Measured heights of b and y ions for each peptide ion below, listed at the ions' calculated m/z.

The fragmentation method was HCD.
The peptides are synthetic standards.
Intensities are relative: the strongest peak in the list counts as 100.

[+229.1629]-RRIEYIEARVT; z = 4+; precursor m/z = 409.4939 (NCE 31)
120.0655		10 y1
181.4623		3 b2^3
219.1339		2 y2
262.1712		100 b4^3
316.5257		28 b5^3
328.2319		3 b3^2
354.2203		7 b6^3
375.2350		4 y3
392.7532		55 b4^2
397.2345		13 b7^3
420.9136		5 b8^3
446.2722		50 y4
472.9473		11 b9^3
474.2849		36 b5^2
530.8269		11 b6^2
575.3148		69 y5
595.3481		11 b7^2
630.8668		5 b8^2
688.3988		9 y6
851.4622		6 y7

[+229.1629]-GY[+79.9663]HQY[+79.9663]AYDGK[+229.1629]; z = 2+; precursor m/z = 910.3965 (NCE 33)
287.1917		6 b1
376.2757		13 y1
433.2972		100 y2
530.2213		17 b2
548.3242		10 y3
645.7895		4 y8^2
667.2803		15 b3
711.3875		9 y4
782.4246		12 y5
795.3388		15 b4
1025.4542		13 y6
1038.3685		7 b5
1109.4056		7 b6
1272.4689		7 b7
1290.5718		7 y8
1387.4958		33 b8

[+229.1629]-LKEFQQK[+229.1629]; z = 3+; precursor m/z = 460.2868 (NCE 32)
236.1783		4 b2^2
300.6996		9 b3^2
374.2338		5 b4^2
376.2757		70 y1
471.3492		67 b2
504.3343		100 y2
600.3918		92 b3
632.3929		40 y3
747.4603		19 b4
779.4613		6 y4
875.5188		9 b5

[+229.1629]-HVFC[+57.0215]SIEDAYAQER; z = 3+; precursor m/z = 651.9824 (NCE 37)
175.1190		29 y1
184.1182		2 b1^2
233.6524		9 b2^2
252.1323		1 y4^2
304.1616		6 y2
307.1866		30 b3^2
367.2291		81 b1
387.2019		19 b4^2
430.7180		9 b5^2
432.2201		12 y3
466.2975		100 b2
503.2572		35 y4
551.7812		1 b7^2
609.2947		4 b8^2
613.3660		54 b3
666.3206		35 y5
737.3577		56 y6
773.3966		16 b4
852.3846		44 y7
860.4286		21 b5
973.5127		3 b6
981.4272		50 y8
1094.5112		7 y9
1181.5433		8 y10
1217.5823		2 b8
1341.5740		2 y11

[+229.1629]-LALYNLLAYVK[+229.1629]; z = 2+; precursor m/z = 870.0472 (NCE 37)
343.2543		65 b1
376.2757		80 y1
414.2914		100 b2
475.3441		45 y2
527.3754		81 b3
638.4075		56 y3
690.4388		41 b4
709.4446		61 y4
804.4817		77 b5
822.5287		37 y5
917.5658		60 b6
935.6127		17 y6
1030.6498		41 b7
1049.6556		23 y7
1101.6869		39 b8
1212.7190		20 y8
1264.7502		14 b9
1325.8031		10 y9
1363.8187		7 b10
1396.8402		14 y10

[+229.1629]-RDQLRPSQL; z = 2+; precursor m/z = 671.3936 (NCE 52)
132.1019		22 y1
260.1605		16 y2
347.1925		16 y3
357.2189		5 y6^2
371.7241		9 b4^2
386.2713		50 b1
444.2453		36 y4
449.7747		7 b5^2
501.2982		100 b2
600.3464		28 y5
629.3568		34 b3
713.4304		9 y6
742.4409		50 b4
841.4890		36 y7
956.5160		12 y8

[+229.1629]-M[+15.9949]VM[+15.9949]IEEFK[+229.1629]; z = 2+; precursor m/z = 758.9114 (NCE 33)
376.2757		87 y1
377.2056		75 b1
476.2740		34 b2
523.3442		100 y2
623.3094		10 b3
652.3867		79 y3
736.3935		12 b4
781.4293		77 y4
865.4361		9 b5
894.5134		50 y5
994.4787		8 b6
1041.5488		14 y6
1140.6172		16 y7

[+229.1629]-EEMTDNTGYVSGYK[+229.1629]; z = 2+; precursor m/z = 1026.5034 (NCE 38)
359.2128		75 b1
376.2757		84 y1
488.2554		100 b2
539.3391		26 y2
596.3605		53 y3
619.2959		42 b3
683.3926		86 y4
720.3436		19 b4
782.4610		29 y5
835.3705		91 b5
945.5243		9 y6
949.4135		24 b6
1002.5458		24 y7
1050.4611		15 b7
1103.5934		9 y8
1107.4825		24 b8
1217.6364		25 y9
1270.5459		22 b9
1332.6633		4 y10
1369.6143		10 b10
1433.7109		5 y11
1513.6678		4 b12